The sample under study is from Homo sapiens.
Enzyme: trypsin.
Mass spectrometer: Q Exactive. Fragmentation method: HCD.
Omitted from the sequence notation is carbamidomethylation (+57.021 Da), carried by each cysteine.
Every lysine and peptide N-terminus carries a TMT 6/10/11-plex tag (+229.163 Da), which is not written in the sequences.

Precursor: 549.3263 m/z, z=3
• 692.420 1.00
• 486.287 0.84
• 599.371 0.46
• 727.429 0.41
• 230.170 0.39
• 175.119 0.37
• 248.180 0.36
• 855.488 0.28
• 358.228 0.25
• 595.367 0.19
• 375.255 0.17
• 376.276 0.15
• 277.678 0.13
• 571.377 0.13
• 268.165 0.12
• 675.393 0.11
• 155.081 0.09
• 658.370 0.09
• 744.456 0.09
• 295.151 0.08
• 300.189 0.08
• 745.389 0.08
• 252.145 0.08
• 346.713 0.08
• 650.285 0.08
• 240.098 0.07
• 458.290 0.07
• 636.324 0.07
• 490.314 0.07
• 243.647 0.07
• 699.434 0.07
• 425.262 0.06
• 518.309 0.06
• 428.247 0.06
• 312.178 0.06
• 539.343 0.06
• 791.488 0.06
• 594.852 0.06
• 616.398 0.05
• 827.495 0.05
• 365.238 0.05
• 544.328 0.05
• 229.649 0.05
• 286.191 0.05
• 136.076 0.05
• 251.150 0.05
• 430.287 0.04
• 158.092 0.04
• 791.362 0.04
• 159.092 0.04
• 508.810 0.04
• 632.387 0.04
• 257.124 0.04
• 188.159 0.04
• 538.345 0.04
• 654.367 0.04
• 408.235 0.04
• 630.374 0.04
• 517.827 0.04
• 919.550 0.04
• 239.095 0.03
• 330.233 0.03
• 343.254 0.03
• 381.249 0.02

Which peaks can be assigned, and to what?
175.119 -> y1+ +R, 312.178 -> y2+ +H, 425.262 -> y3+ +L, 538.345 -> y4+ +L, 595.367 -> y5+ +G, 692.420 -> y6+ +P, 346.713 -> y6++, 791.488 -> y7+ +V, 919.550 -> y8+ +Q, 358.228 -> b1+ +Q, 486.287 -> b2+ +Q, 599.371 -> b3+ +L, 727.429 -> b4+ +Q, 855.488 -> b5+ +Q, 158.092 -> y1-NH3+, 295.151 -> y2-NH3+, 408.235 -> y3-NH3+, 675.393 -> y6-NH3+, 330.233 -> a1+, 458.290 -> a2+, 571.377 -> a3+, 699.434 -> a4+, 827.495 -> a5+, 155.081 -> internal-PG, 251.150 -> internal-LH, 257.124 -> internal-QQ, 268.165 -> internal-PGL, 381.249 -> internal-PGLL, 518.309 -> internal-PGLLH, 230.170 -> cleaved tag

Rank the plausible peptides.
QQLQQVPGLLHR
Probability: 99%
Competing matches: -

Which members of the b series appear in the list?
b1, b2, b3, b4 and b5.

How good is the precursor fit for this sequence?
The m/z calculates to 549.3282, so the error is -3.4 ppm.